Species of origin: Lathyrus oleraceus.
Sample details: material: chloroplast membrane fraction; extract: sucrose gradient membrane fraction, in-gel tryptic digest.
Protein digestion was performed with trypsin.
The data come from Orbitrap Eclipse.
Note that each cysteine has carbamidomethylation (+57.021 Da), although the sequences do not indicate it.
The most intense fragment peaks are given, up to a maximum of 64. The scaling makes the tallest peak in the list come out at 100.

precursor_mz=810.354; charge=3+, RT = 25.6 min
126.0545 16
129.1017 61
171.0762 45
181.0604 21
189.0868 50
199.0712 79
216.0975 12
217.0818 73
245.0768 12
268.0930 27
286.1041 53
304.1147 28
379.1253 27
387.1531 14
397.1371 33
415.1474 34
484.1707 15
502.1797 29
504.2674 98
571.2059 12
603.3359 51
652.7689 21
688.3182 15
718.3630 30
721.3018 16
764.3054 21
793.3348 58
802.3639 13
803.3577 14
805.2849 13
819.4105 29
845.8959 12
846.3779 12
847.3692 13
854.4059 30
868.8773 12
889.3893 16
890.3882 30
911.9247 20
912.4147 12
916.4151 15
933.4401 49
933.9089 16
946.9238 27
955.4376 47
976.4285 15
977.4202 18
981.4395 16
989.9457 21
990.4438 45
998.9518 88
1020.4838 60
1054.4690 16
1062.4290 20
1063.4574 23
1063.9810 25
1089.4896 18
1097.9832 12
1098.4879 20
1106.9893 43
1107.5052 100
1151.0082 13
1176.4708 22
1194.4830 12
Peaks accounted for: y4 (504.2674), y5 +V (603.3359), y6 +D (718.3630), y7 +T (819.4105), y9 +SN (1020.4838), y15^2 (854.4059), y16^2 +D (911.9247), y17^2 +S (955.4376), y18^2 +S (998.9518), y20^2 +SE (1106.9893), b2 +ES (217.0818), b3 +S (304.1147), b11 (1194.4830), y15-NH3^2 (845.8959), y17-NH3^2 (946.9238), y18-H2O^2 (989.9457), y18-NH3^2 (990.4438), y19-H2O^2 (1054.4690), y20-H2O^2 (1097.9832), b2-H2O (199.0712), b3-H2O (286.1041), b4-H2O (415.1474), b5-H2O (502.1797), b8-H2O (805.2849), b10-H2O (1062.4290), b11-H2O (1176.4708), b12-H2O^2 (652.7689), a2 (189.0868), internal-QS (216.0975), internal-DE (245.0768), y20-H2O^2 M+1 (1098.4879)
Possible peptides:
1. ESSESSDTKENQSSNTDVKDEL, probability 0.99
Calculated mass: 2428.0361 Da
Share of listed intensity explained: 58%
Protein match: Protein disulfide-isomerase (KIW84_057702, A0A9D4X3V5)
Precursor neutral mass: 2428.040 Da
Stretches of unproven order: E1-S2, T8-N11, Q12-S13, S14-N15, K19-L22